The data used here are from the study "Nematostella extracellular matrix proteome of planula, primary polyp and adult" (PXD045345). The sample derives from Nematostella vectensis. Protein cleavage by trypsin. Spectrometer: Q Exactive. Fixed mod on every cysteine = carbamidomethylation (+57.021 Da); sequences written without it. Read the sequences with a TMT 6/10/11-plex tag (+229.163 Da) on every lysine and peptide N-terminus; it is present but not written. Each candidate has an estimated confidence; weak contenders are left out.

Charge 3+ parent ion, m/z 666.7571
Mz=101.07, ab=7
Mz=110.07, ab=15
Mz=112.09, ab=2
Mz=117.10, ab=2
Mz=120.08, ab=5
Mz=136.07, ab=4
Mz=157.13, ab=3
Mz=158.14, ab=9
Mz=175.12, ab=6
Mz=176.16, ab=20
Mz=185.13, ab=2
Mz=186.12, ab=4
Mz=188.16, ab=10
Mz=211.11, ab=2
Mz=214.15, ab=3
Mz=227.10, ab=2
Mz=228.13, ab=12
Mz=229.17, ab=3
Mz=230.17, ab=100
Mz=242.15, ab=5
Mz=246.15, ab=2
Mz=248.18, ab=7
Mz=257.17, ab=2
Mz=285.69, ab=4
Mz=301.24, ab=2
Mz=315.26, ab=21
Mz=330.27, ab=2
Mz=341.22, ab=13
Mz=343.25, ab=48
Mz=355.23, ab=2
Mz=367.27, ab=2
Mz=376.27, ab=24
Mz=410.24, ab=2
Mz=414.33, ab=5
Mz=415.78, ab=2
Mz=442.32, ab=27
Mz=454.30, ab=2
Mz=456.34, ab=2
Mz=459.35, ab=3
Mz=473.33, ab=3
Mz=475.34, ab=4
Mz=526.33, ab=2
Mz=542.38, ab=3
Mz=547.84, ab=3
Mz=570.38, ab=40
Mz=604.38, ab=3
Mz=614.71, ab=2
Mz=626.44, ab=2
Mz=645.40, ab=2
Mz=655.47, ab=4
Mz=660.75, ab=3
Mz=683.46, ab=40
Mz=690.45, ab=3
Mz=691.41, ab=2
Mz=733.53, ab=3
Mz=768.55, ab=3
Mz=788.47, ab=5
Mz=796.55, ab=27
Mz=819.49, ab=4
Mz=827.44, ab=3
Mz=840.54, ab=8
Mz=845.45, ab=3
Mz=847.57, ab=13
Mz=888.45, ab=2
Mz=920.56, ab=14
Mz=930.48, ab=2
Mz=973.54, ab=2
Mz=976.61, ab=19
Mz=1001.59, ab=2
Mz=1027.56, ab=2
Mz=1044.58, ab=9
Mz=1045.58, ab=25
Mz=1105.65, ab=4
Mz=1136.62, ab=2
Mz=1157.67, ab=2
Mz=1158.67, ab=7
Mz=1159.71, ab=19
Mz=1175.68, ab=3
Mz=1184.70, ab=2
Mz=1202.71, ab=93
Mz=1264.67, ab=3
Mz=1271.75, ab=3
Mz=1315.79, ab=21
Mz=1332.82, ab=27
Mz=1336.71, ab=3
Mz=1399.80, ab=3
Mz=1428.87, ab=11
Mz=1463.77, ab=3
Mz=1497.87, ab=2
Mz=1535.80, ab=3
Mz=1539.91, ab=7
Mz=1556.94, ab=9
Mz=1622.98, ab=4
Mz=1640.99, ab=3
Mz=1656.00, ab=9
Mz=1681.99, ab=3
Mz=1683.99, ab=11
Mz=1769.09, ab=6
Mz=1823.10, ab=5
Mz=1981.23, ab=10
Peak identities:
* 376.27 = y1 +K
* 733.53 = y2 +K
* 367.27 = y2 2+
* 847.57 = y3 +N
* 976.61 = y4 +E
* 1105.65 = y5 +E
* 1202.71 = y6 +P
* 1315.79 = y7 +L
* 1428.87 = y8 +L
* 1556.94 = y9 +Q
* 1656.00 = y10 +V
* 343.25 = b1 +L
* 442.32 = b2 +V
* 570.38 = b3 +Q
* 683.46 = b4 +L
* 796.55 = b5 +L
* 1622.98 = b10
* 415.78 = y3-NH3 2+
* 1184.70 = y6-H2O
* 1539.91 = y9-NH3
* 315.26 = a1
* 414.33 = a2
* 542.38 = a3
* 655.47 = a4
* 768.55 = a5
* 660.75 = precursor-H2O 3+
* 214.15 = internal-QL-CO
* 227.10 = internal-PE
* 228.13 = internal-VQ
* 242.15 = internal-QL
* 341.22 = internal-VQL
* 355.23 = internal-QLL
* 454.30 = internal-VQLL
* 827.44 = internal-PEENK
* 101.07 = Imm-Q
* 230.17 = whole tag
Proposed peptide: LVQLLPEENKK (prob. 99%)
Mods: only the fixed ones
Calculated mass: 1997.2493 Da
Intensity explained: 64%
Protein match: Rho GTPase-activating protein 26 (NEMVEDRAFT_v1g201260, A7RS04)
Organism: Nematostella vectensis
Measured neutral mass: 1997.249 Da
Order not fixed by the main ion series: none